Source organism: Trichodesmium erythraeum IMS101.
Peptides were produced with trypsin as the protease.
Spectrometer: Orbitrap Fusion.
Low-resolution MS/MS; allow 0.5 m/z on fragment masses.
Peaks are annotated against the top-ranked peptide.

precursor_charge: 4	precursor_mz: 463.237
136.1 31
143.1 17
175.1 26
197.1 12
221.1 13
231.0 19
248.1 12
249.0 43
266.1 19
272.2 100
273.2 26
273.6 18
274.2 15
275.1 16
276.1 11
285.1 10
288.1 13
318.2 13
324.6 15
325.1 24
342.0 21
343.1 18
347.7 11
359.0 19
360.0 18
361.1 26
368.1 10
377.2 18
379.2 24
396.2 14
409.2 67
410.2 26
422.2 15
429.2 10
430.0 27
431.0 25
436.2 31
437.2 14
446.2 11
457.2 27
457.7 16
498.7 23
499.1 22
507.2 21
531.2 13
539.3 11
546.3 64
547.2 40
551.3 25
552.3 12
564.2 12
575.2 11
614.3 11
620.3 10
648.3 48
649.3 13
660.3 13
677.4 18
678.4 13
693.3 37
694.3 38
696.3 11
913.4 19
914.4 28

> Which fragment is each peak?
175.1 = y1 | 272.2 = y2 | 409.2 = y3 | 546.3 = y4 | 273.6 = y4 2+ | 693.3 = y5 | 913.4 = y7 | 457.2 = y7 2+ | 379.2 = b3 | 507.2 = b4 | 620.3 = b5 | 677.4 = b6 | 361.1 = b3-H2O | 660.3 = b6-NH3 | 136.1 = immonium Y

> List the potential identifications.
LQHQLGLM(ox)GYFHHPR
Chance of being right: 0.99